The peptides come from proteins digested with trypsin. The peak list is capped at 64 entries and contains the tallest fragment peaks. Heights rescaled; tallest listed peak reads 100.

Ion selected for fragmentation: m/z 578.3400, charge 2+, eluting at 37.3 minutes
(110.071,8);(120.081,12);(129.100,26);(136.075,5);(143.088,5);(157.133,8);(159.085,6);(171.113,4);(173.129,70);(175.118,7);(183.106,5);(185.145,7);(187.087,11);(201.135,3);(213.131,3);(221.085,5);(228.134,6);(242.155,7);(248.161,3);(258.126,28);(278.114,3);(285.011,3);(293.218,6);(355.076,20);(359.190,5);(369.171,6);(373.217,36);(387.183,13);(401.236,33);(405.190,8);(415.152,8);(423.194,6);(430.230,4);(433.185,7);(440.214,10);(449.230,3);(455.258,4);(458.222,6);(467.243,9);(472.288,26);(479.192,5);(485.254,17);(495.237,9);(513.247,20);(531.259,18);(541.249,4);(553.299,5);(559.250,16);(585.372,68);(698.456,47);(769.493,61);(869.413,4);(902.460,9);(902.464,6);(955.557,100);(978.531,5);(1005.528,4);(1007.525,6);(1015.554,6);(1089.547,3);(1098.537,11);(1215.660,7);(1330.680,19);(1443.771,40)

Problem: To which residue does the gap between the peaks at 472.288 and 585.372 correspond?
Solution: Gap: 113.084 | Match: leucine or isoleucine (L/I) | Residue mass: 113.084

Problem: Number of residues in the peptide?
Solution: Peptide length = 11 residues.

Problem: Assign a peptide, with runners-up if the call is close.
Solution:
1. SLGEAILVPTR - secure

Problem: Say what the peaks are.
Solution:
- y9, 955.557
- a2, 173.129
- y5, 585.372
- y7, 769.493
- y6, 698.456
- y3, 373.217
- y4, 472.288
- b4, 387.183
- b5-H2O, 440.214
- y1, 175.118
- b5, 458.222
- b6-H2O, 553.299
- a4, 359.190
- y4-NH3, 455.258
- a5, 430.230
- int LG, 171.113

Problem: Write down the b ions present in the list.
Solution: b4 and b5.

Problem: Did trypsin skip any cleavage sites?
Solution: No missed cleavages.

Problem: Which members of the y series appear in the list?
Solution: y1, y3, y4, y5, y6, y7 and y9.

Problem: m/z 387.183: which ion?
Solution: Peak at m/z 387.183, assigned b4: the first 4 residues (SLGE), charge 1+.